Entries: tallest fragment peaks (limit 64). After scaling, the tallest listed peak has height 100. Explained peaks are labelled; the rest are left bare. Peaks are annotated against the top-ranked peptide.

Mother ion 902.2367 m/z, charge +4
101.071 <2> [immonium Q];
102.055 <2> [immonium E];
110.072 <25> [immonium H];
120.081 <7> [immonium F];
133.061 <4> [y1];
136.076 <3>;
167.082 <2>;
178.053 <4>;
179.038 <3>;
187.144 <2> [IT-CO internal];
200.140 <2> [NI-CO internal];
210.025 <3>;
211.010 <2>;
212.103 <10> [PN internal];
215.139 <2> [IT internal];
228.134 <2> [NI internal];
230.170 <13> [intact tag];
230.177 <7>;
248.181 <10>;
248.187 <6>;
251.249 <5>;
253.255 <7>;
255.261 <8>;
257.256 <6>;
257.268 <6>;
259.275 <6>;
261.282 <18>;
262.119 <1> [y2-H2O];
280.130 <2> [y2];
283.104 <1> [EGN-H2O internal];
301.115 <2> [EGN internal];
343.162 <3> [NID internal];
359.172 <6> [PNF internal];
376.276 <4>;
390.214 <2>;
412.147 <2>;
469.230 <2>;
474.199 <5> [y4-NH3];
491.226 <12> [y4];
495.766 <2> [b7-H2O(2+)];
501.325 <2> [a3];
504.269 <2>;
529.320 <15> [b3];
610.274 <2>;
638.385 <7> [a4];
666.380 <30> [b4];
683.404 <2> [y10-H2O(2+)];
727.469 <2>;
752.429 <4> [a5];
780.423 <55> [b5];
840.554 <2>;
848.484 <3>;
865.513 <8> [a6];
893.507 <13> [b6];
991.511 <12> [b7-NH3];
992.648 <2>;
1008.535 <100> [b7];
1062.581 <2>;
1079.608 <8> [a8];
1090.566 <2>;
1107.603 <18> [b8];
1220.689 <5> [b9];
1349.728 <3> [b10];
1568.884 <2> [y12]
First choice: [+229.1629]-LGEHNIDVLEGNEQFINAAK[+229.1629]IITHPNFN - highly likely, 90%
Molecular formula: C156[13C]8H255N41[15N]2O48; Calculated monoisotopic mass: 3604.9044 Da; Mass error: +3.7 ppm; Cleavages seen: 12 of 27; Precursor neutral mass: 3604.918 Da; Order not shown by the fragments: L1-E3, G11-I16, N17-H24, P25-N26

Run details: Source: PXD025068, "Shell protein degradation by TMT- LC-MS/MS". This one is from Spondylus gaederopus. The study examines how mineral-bound (intracrystalline) proteins from the Spondylus gaederopus mollusc shell degrade. Shell powder was artificially aged by heating at 110 °C for 0 to 240 h. The time points were labelled with TMT 11-plex and pooled into one run to follow degradation and find peptide bonds prone to hydrolysis. enzyme=trypsin. Spectra were acquired on Q Exactive HF.